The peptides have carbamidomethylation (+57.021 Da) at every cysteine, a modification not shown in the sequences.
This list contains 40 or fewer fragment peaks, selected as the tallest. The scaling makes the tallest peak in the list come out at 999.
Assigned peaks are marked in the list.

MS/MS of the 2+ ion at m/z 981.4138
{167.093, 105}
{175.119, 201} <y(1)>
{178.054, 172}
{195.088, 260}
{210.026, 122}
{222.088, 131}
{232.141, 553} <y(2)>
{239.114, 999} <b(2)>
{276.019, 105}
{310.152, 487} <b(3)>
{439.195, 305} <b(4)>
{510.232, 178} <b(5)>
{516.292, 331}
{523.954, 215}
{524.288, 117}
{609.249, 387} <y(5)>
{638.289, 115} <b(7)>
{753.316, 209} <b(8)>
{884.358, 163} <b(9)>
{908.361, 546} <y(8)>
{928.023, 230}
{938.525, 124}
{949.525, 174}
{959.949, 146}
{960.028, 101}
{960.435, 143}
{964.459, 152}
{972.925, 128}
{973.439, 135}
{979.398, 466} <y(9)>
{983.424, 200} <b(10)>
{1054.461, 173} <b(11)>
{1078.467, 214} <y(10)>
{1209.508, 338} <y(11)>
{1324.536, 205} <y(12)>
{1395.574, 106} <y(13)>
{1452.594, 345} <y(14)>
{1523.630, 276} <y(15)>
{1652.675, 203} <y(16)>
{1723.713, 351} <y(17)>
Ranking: {"THAEAGADMVAPSDMMDGR": "near certain"}
Modifications: none; Chemical formula: C77H124N24O30S3; Error: +2.7 ppm; Bonds covered: 13 of 18; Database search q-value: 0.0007; From protein: Delta-aminolevulinic acid dehydratase (hemB, A0A0S4KVS6); Taxon: Candidatus Nitrospira; Precursor neutral mass: 1960.813 Da; Order not fixed by the main ion series: T1-H2, P12-D14, M15-D17

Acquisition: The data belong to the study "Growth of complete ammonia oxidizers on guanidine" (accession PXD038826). Sampled organism(s): Candidatus Nitrospira inopinata. Enzymatic digestion was performed using trypsin. Fragmentation: HCD; instrument: Q Exactive HF.